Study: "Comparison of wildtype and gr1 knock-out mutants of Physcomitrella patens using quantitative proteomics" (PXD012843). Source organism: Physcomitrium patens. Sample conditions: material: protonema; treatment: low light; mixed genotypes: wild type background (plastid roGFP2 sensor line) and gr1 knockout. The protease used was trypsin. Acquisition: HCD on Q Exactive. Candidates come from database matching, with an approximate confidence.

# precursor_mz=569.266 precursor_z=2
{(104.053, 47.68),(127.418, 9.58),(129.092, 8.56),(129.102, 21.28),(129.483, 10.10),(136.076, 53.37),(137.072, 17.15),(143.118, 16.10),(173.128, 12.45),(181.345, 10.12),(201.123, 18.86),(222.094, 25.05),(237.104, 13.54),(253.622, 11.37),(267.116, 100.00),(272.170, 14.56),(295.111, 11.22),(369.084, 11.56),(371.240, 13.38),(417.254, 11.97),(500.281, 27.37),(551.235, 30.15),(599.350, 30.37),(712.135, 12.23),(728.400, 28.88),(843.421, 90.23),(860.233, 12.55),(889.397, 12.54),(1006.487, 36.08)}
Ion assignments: 104.053: Imm-M, 136.076: Imm-Y, 267.116: a2, 272.170: y2, 295.111: b2, 371.240: y3, 500.281: y4, 599.350: y5, 728.400: y6, 843.421: y7, 1006.487: y8
Top hit: MYDEVEVPR [very high, 99%]
PTMs: none
Theoretical neutral mass: 1136.5172 Da
Intensity explained: 63%
Protein match: transaldolase (LOC112292756, A9TQS8)
Taxon: Physcomitrium patens
Measured neutral mass: 1136.517 Da
Order not shown by the fragments: P8-R9